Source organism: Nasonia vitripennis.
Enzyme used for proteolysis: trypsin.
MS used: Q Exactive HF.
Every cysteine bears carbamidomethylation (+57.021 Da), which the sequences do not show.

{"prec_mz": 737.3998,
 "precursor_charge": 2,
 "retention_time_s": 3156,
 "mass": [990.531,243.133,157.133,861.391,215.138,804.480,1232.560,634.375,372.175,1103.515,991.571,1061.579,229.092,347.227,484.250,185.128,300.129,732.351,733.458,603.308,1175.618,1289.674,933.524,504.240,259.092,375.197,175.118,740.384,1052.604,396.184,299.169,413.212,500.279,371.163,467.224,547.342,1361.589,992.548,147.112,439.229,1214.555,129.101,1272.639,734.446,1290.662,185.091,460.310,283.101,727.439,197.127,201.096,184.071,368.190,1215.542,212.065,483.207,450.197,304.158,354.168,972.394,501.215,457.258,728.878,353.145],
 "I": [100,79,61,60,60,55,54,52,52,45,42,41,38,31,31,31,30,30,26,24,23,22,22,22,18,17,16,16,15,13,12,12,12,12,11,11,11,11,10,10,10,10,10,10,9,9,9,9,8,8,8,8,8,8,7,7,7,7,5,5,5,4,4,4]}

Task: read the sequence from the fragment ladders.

Precursor m/z 737.3998, charge 2+, neutral mass 1472.785 Da.

In the y series, reading runs from the C-terminus and begins at water plus a proton (19.018):
y1 147.112: +128.094 = K
y3 347.227: +200.115 = maybe L/I + S, or T + V; order not shown
y4 460.310: +113.083 = L/I
y5 547.342: +87.032 = S
y6 634.375: +87.033 = S
y8 804.480: +170.105 = maybe A + V, or G + L/I; order not shown
y9 933.524: +129.044 = E
y? 1061.579: +128.055 = maybe Q, or A + G; order not shown
y? 1175.618: +114.039 = N
y? 1289.674: +114.056 = N
Between the last y ion and the whole peptide (MH+): 184.12 = maybe A + L/I; order not shown

We read the b series from the N-terminus, starting from a proton (1.007):
b2 185.128: +184.121 = maybe A + L/I; order not shown
b3 299.169: +114.041 = N
b4 413.212: +114.043 = N
b5 484.250: +71.038 = A

Joining the ladders at b 484.250 and y 933.524: 57.03 = G

What the steps support is {184.121}NNAGE{170.105}SSL{200.115}K; they leave the rest open. I and L are not distinguished.

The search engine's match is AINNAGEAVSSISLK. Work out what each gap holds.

184.121 Da is AI, whose residues add up to 184.121.
170.105 Da is AV, whose residues add up to 170.106.
200.115 Da is SL, whose residues add up to 200.116.
Whole peptide: calculated 1472.783 Da, measured 1472.785.

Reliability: 0.99
Explained peaks: 129.101 -> y1-H2O, 147.112 -> y1, 157.133 -> a2, 185.128 -> b2, 201.096 -> int(NN-CO), 229.092 -> int(NN), 299.169 -> b3, 300.129 -> int(NNA), 347.227 -> y3, 396.184 -> b4-NH3, 413.212 -> b4, 460.310 -> y4, 467.224 -> b5-NH3, 484.250 -> b5, 547.342 -> y5, 634.375 -> y6, 728.878 -> precursor-NH3^2, 804.480 -> y8, 933.524 -> y9, 1061.579 -> y11, 1175.618 -> y12, 1272.639 -> y13-NH3, 1289.674 -> y13
Probable co-eluting peptide: IEELEEEVEAER, charge 2, m/z 737.85; its peaks: 175.118 -> y1, 243.133 -> b2, 304.158 -> y2, 372.175 -> b3, 375.197 -> y3, 504.240 -> y4, 603.308 -> y5, 732.351 -> y6, 861.391 -> y7, 1103.515 -> y9, 1232.560 -> y10